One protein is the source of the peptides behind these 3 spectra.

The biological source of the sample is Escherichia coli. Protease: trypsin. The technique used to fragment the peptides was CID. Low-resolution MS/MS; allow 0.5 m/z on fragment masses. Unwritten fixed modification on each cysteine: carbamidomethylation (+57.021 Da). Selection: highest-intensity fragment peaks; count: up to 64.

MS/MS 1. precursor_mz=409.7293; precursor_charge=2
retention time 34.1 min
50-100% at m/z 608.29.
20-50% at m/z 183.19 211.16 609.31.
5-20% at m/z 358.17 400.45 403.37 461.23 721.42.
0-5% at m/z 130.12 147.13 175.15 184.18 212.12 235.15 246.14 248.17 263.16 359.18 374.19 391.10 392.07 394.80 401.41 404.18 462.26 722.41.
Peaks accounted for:
175.15	y1 +R
246.14	y2 +A
374.19	y3 +Q
461.23	y4 +S
608.29	y5 +F
721.42	y6 +I
211.16	b2 +PI
358.17	b3 +F
183.19	a2
400.45	parent-H2O^2
359.18	b3 13C
462.26	y4 13C
609.31	y5 13C
722.41	y6 13C
Candidate peptides:
1) PIFSQAR | 0.99

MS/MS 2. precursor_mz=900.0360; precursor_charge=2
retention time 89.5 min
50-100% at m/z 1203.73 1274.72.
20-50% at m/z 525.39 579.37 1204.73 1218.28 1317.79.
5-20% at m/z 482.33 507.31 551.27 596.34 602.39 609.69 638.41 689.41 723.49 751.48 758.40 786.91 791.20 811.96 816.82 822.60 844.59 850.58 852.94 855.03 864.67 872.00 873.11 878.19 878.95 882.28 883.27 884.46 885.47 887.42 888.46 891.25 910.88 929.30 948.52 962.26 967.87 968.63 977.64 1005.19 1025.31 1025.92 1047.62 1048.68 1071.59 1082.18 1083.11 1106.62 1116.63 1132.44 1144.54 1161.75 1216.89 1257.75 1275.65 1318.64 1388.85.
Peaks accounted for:
525.39	y5
638.41	y6 +L
751.48	y7 +I
977.64	y9 +PE
1106.62	y10 +E
1203.73	y11 +P
602.39	y11^2
1317.79	y12 +N
1388.85	y13 +A
482.33	b5
596.34	b6 +N
822.60	b8 +PE
1048.68	b10 +PE
1161.75	b11 +I
1274.72	b12 +L
507.31	y5-H2O
579.37	b6-NH3
1257.75	b12-NH3
891.25	parent-H2O^2
1204.73	y11 13C
1275.65	b12 13C
1318.64	y12 13C
Candidate peptides:
1) ILALANPEPEILPPLAK | 0.99

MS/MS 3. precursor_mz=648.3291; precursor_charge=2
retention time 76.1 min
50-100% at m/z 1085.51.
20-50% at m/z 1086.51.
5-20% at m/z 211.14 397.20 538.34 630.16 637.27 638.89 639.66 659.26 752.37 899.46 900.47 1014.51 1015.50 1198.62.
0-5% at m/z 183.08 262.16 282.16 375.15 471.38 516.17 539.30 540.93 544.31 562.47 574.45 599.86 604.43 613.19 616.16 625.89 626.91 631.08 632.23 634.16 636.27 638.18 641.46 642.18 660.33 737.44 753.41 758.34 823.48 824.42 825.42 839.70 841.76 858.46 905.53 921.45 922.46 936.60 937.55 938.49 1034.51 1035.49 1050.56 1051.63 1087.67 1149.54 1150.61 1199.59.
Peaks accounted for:
262.16	y2 +DK
375.15	y3 +I
538.34	y4 +Y
637.27	y5 +V
752.37	y6 +D
899.46	y7 +F
1014.51	y8 +D
1085.51	y9 +A
1198.62	y10 +I
211.14	b2 +PI
282.16	b3 +A
397.20	b4 +D
544.31	b5 +F
659.26	b6 +D
758.34	b7 +V
921.45	b8 +Y
1034.51	b9 +I
1149.54	b10 +D
183.08	a2
539.30	y4 13C
638.18	y5 13C
660.33	b6 13C
753.41	y6 13C
900.47	y7 13C
922.46	b8 13C
1015.50	y8 13C
1035.49	b9 13C
1086.51	y9 13C
1150.61	b10 13C
1199.59	y10 13C
Candidate peptides:
1) PIADFDVYIDK | 0.99

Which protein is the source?
NADP-dependent malic enzyme (maeB, P76558).

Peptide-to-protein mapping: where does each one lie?
ILALANPEPEILPPLAK (283-299), PIADFDVYIDK (409-419), PIFSQAR (433-439).

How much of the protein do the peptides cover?
They cover 35 of 759 residues (5%).